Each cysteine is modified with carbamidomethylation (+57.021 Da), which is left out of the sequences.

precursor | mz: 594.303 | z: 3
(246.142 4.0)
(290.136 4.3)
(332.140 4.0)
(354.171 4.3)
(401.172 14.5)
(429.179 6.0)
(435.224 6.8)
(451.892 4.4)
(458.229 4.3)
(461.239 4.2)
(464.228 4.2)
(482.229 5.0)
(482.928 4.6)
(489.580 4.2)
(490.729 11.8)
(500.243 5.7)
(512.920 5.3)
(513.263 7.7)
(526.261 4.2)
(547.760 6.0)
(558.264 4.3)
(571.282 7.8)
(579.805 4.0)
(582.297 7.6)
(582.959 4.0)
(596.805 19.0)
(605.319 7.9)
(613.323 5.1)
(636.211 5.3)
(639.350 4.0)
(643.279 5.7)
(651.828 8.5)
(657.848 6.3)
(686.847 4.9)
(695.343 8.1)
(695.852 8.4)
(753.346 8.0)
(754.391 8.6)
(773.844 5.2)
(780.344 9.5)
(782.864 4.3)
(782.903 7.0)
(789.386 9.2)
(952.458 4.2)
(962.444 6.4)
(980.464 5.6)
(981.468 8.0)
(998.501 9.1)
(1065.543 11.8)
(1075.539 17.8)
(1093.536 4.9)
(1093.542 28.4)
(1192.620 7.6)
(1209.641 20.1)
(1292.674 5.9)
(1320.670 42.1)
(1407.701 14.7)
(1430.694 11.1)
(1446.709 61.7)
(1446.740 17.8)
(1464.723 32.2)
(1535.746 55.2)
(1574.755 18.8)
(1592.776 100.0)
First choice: EYVGHGHTVIVQSGAGLG
Estimated probability: 99%
Mods: none | Protein match: Alanine dehydrogenase (CCNA_03689, A0A0H3CC84) | Position in protein: 25-42 | Measured neutral mass: 1779.887 Da | Residues the ladder does not order: E1-G6, T8-V9, L17-G18
Marked peaks: 1592.776 b16, 1446.709 b14-H2O, 1535.746 b15, 1320.670 b12, 1464.723 b14, 1093.542 b10, 596.805 b11^2, 1574.755 b16-H2O, 1075.539 b10-H2O, 1407.701 b13, 490.729 b9^2, 1065.543 a10, 780.344 b7, 651.828 b12-H2O^2, 695.852 b13-NH3^2, 695.343 b13-H2O^2, 571.282 y7-H2O, 1192.620 b11, 962.444 b9-H2O, 657.848 y14-H2O^2, 1292.674 a12, 643.279 b6, 980.464 b9, 686.847 y15-NH3^2, 461.239 y6, 952.458 a9, 246.142 y3

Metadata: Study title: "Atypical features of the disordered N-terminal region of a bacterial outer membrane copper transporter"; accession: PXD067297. Sample organism: Caulobacter vibrioides NA1000. Sample details: strain: NA1000; medium: PYE. Proteolysis was carried out with trypsin. Acquisition was done on timsTOF Pro.